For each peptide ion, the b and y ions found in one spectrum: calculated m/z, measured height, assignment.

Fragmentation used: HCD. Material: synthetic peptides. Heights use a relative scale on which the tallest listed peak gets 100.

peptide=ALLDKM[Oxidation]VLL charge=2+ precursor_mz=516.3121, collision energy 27
Mz=132.102; height=31; id=y1
Mz=185.128; height=44; id=b2
Mz=245.186; height=23; id=y2
Mz=298.213; height=6; id=b3
Mz=344.689; height=8; id=b6++
Mz=394.223; height=21; id=b7++
Mz=413.239; height=3; id=b4
Mz=424.252; height=16; id=y7++
Mz=450.765; height=8; id=b8++
Mz=480.794; height=2; id=y8++
Mz=541.334; height=5; id=b5
Mz=619.385; height=5; id=y5
Mz=688.370; height=23; id=b6
Mz=734.412; height=25; id=y6
Mz=787.438; height=100; id=b7
Mz=847.496; height=50; id=y7
Mz=900.522; height=28; id=b8

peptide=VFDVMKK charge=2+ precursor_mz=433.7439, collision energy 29
Mz=147.113; height=24; id=y1
Mz=247.144; height=17; id=b2
Mz=275.208; height=19; id=y2
Mz=362.171; height=25; id=b3
Mz=384.210; height=16; id=y6++
Mz=406.248; height=20; id=y3
Mz=505.317; height=24; id=y4
Mz=620.344; height=100; id=y5
Mz=767.412; height=80; id=y6

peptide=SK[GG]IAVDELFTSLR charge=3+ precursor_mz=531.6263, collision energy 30
Mz=175.119; height=6; id=y1
Mz=238.645; height=1; id=y4++
Mz=288.203; height=3; id=y2
Mz=312.179; height=7; id=y5++
Mz=330.177; height=6; id=b2
Mz=364.701; height=2; id=b6++
Mz=368.721; height=1; id=y6++
Mz=375.235; height=22; id=y3
Mz=429.222; height=3; id=b7++
Mz=443.261; height=7; id=b3
Mz=476.283; height=69; id=y4
Mz=514.298; height=9; id=b4
Mz=613.367; height=13; id=b5
Mz=623.351; height=100; id=y5
Mz=728.394; height=13; id=b6
Mz=736.435; height=14; id=y6
Mz=857.436; height=46; id=b7
Mz=865.478; height=4; id=y7
Mz=970.520; height=14; id=b8
Mz=980.505; height=3; id=y8

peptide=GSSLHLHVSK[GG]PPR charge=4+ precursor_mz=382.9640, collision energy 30
Mz=145.061; height=14; id=b2
Mz=175.119; height=24; id=y1
Mz=185.116; height=19; id=y3++
Mz=272.172; height=31; id=y2
Mz=306.185; height=1; id=y4++
Mz=349.701; height=2; id=y5++
Mz=366.693; height=5; id=b7++
Mz=369.224; height=100; id=y3
Mz=395.560; height=12; id=y9+++
Mz=399.235; height=2; id=y6++
Mz=433.254; height=3; id=y10+++
Mz=459.743; height=3; id=b9++
Mz=462.265; height=5; id=y11+++
Mz=467.764; height=10; id=y7++
Mz=482.236; height=2; id=b5
Mz=491.276; height=3; id=y12+++
Mz=524.307; height=6; id=y8++
Mz=592.836; height=11; id=y9++
Mz=595.320; height=3; id=b6
Mz=611.362; height=8; id=y4
Mz=649.378; height=2; id=y10++
Mz=698.394; height=26; id=y5
Mz=732.379; height=4; id=b7
Mz=797.463; height=11; id=y6
Mz=831.447; height=2; id=b8
Mz=918.479; height=2; id=b9
Mz=934.522; height=9; id=y7

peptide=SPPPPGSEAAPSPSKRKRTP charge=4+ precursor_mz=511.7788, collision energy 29
Mz=185.092; height=13; id=b2
Mz=282.145; height=2; id=b3
Mz=379.198; height=1; id=b4
Mz=385.232; height=14; id=y10+++
Mz=408.911; height=2; id=y11+++
Mz=432.590; height=3; id=y12+++
Mz=504.614; height=2; id=y14+++
Mz=528.817; height=8; id=y9++
Mz=533.272; height=5; id=b6
Mz=555.973; height=6; id=y16+++
Mz=577.344; height=62; id=y10++
Mz=588.323; height=25; id=y17+++
Mz=612.862; height=21; id=y11++
Mz=620.304; height=4; id=b7
Mz=620.674; height=100; id=y18+++
Mz=648.381; height=23; id=y12++
Mz=712.902; height=4; id=y13++
Mz=749.346; height=9; id=b8
Mz=756.418; height=1; id=y14++
Mz=784.929; height=2; id=y15++
Mz=820.384; height=7; id=b9
Mz=833.455; height=5; id=y16++

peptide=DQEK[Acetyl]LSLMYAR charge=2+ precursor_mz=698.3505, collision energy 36
Mz=175.119; height=20; id=y1
Mz=244.093; height=42; id=b2
Mz=246.156; height=11; id=y2
Mz=373.135; height=14; id=b3
Mz=409.219; height=17; id=y3
Mz=540.260; height=24; id=y4
Mz=543.241; height=8; id=b4
Mz=653.344; height=22; id=y5
Mz=740.376; height=100; id=y6
Mz=853.460; height=87; id=y7
Mz=1023.566; height=43; id=y8
Mz=1152.608; height=37; id=y9

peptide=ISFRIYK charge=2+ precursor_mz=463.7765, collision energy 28
Mz=147.113; height=56; id=y1
Mz=201.123; height=100; id=b2
Mz=310.176; height=25; id=y2
Mz=407.235; height=5; id=y6++
Mz=504.293; height=4; id=b4
Mz=617.377; height=6; id=b5
Mz=726.430; height=16; id=y5
Mz=780.440; height=11; id=b6
Mz=813.462; height=43; id=y6

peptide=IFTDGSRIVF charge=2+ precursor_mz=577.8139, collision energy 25
Mz=166.086; height=9; id=y1
Mz=261.160; height=30; id=b2
Mz=265.155; height=5; id=y2
Mz=362.207; height=4; id=b3
Mz=389.198; height=4; id=b7++
Mz=445.740; height=7; id=b8++
Mz=447.738; height=4; id=y8++
Mz=477.234; height=2; id=b4
Mz=495.274; height=5; id=b9++
Mz=521.272; height=3; id=y9++
Mz=534.340; height=1; id=y4
Mz=621.372; height=2; id=y5
Mz=678.393; height=14; id=y6
Mz=777.389; height=4; id=b7
Mz=793.420; height=19; id=y7
Mz=890.473; height=13; id=b8
Mz=894.468; height=100; id=y8
Mz=989.541; height=8; id=b9
Mz=1041.536; height=16; id=y9

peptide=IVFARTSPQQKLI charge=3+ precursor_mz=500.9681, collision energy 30
Mz=132.102; height=6; id=y1
Mz=213.160; height=31; id=b2
Mz=245.186; height=8; id=y2
Mz=294.187; height=1; id=b5++
Mz=363.729; height=5; id=y6++
Mz=373.281; height=8; id=y3
Mz=564.812; height=1; id=b10++
Mz=571.338; height=14; id=y10++
Mz=628.859; height=17; id=b11++
Mz=644.872; height=100; id=y11++
Mz=685.401; height=4; id=b12++
Mz=688.414; height=2; id=b6
Mz=694.406; height=31; id=y12++
Mz=726.451; height=5; id=y6
Mz=775.446; height=4; id=b7
Mz=1000.557; height=1; id=b9